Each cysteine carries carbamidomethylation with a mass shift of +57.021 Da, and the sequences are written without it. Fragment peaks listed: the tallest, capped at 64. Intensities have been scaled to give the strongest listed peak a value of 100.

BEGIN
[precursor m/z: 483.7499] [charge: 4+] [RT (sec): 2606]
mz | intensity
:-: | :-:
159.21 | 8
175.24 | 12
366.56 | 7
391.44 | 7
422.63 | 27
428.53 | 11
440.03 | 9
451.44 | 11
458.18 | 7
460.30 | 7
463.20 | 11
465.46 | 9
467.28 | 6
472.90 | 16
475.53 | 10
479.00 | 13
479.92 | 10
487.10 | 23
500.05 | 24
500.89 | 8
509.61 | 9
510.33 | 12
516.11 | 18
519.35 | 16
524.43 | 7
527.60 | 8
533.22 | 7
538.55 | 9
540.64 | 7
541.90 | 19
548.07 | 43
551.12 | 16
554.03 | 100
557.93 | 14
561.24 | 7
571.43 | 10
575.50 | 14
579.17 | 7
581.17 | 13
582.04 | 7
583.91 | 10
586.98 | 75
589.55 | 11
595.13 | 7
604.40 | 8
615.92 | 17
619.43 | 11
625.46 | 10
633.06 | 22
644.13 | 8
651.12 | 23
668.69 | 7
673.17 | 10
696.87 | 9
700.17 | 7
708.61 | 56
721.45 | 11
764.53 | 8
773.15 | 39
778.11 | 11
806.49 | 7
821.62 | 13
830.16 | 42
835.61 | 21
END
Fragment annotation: 554.03: y14 3+, 708.61: y12 2+, 830.16: y14 2+, 773.15: y13 2+, 651.12: y11 2+, 487.10: y8 2+, 615.92: y16 3+, 551.12: y9 2+, 175.24: y1 or b2, 451.44: y7 2+, 391.44: y10 3+
Putative IDs:
* SSVNEDEAKAETIRNLR, probability 0.99
Mods: none | Elemental formula: C78H134N26O31 | Error: -0.2 ppm | Explained intensity: 34% | Backbone bonds with an ion: 9 of 16 | Order taken from the database: S2-V3, E11-R17

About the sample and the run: The sample was taken from Pogona vitticeps. Digestion: trypsin. What were the spectra measured on? Orbitrap Fusion Lumos. Low-resolution MS/MS; allow 0.5 m/z on fragment masses.